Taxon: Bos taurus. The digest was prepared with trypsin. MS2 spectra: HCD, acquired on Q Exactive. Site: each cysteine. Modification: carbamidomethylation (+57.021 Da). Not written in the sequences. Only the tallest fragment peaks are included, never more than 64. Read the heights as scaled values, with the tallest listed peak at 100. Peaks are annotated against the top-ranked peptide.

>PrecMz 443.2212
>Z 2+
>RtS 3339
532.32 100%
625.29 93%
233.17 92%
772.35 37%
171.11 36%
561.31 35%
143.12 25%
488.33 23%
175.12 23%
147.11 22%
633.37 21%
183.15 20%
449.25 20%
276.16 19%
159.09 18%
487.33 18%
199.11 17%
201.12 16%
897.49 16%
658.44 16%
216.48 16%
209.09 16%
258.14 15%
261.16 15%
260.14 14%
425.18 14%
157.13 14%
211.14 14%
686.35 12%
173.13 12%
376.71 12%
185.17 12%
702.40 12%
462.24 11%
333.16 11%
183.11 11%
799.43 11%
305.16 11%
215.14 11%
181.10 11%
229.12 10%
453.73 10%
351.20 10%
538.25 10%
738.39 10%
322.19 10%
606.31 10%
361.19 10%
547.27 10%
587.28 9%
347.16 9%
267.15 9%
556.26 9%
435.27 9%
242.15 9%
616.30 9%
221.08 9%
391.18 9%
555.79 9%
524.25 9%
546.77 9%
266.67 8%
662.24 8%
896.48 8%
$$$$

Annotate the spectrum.
147.11 y1 +K; 276.16 y2 +E; 391.18 y3 +D; 538.25 y4 +F; 772.35 y6 +FS; 261.16 b2 +IF; 258.14 y2-H2O; 233.17 a2

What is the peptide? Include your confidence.
IFSFDEK, very high, 99%

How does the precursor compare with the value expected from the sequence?
A theoretical m/z of 443.2213 puts the error at -0.2 ppm.